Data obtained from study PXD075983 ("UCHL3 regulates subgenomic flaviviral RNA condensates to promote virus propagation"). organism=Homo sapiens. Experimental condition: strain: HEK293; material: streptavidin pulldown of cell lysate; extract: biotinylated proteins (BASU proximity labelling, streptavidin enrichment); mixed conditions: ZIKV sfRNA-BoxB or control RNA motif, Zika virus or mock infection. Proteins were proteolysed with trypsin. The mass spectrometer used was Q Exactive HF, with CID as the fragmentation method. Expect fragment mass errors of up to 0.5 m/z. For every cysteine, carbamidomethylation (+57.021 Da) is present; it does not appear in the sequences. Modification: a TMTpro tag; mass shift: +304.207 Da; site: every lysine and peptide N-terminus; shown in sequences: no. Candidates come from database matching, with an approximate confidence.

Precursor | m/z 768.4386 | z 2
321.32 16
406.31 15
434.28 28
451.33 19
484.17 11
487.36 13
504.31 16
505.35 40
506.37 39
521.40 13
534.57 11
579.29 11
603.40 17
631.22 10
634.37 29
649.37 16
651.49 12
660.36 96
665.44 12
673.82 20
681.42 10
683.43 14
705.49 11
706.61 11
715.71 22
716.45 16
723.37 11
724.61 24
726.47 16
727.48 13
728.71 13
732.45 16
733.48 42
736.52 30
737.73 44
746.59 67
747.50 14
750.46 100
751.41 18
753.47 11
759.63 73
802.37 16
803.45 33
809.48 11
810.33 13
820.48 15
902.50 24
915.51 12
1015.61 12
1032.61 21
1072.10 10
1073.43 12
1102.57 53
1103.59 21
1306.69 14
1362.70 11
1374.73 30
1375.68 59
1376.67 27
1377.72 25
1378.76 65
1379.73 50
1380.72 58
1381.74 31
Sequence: ESLVSLVQNSR
Match probability: 0.99
PTMs: only the fixed ones | Calculated mass: 1534.8640 Da | Precursor mass error: -0.9 ppm | Share of listed intensity explained: 28% | Backbone bonds with an ion: 7 of 10 | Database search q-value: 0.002 | Residues whose order the peaks leave open: Q8-R11
Ion assignments: 406.31 is a1 | 434.28 is b1 | 504.31 is y4 | 521.40 is b2 | 603.40 is y5 | 634.37 is b3 | 705.49 is a4 | 716.45 is y6 | 733.48 is b4 | 759.63 is parent-H2O++ | 802.37 is b5-H2O | 803.45 is y7 | 820.48 is b5 | 902.50 is y8 | 915.51 is b6-H2O | 1015.61 is y9 | 1032.61 is b7 | 1102.57 is y10 | 1103.59 is y10 iso1